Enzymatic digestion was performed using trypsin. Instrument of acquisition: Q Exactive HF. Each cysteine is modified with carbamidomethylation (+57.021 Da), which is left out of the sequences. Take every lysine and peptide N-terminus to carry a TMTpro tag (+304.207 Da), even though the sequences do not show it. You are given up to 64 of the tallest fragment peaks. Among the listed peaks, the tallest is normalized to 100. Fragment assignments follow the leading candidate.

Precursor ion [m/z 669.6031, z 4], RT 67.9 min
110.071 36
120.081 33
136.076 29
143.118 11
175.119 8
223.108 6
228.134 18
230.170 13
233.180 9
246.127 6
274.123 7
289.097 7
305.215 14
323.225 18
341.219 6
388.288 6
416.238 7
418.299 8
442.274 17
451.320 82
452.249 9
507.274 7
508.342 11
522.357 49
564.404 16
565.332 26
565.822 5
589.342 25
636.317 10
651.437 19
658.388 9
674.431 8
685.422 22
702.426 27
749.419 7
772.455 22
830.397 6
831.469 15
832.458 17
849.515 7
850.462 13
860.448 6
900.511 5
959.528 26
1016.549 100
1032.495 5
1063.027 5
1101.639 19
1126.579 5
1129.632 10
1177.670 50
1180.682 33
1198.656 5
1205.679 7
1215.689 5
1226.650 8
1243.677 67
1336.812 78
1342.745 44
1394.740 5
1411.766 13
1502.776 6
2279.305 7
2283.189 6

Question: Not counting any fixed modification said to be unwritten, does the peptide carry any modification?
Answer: Nope.

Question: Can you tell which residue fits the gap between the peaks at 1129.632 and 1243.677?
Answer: The peaks are 114.045 apart, matching asparagine (N) with residue mass 114.043.

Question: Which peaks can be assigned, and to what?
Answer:
y1 +K 451.320
y2 +A 522.357
y3 +Y 685.422
y4 +S 772.455
y5 +Q 900.511
b1 +H 442.274
b2 +F 589.342
b3 +I 702.426
b4 +E 831.469
b4++ 416.238
b5 +Q 959.528
b6 +G 1016.549
b7 +I 1129.632
b8 +N 1243.677
b9 +V 1342.745
b10 +C 1502.776
b8-NH3 1226.650
a3 674.431
a7 1101.639
a8 1215.689
int IN 228.134
int CL-CO 246.127
int CL 274.123
int CQ 289.097
imm H 110.071
imm F 120.081
imm Y 136.076
intact tag 305.215

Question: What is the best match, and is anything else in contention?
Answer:
  HFIEQGINVCLCQSYAK, probability 0.99

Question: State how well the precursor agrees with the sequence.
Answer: Error -0.9 ppm vs. calculated m/z 669.6037.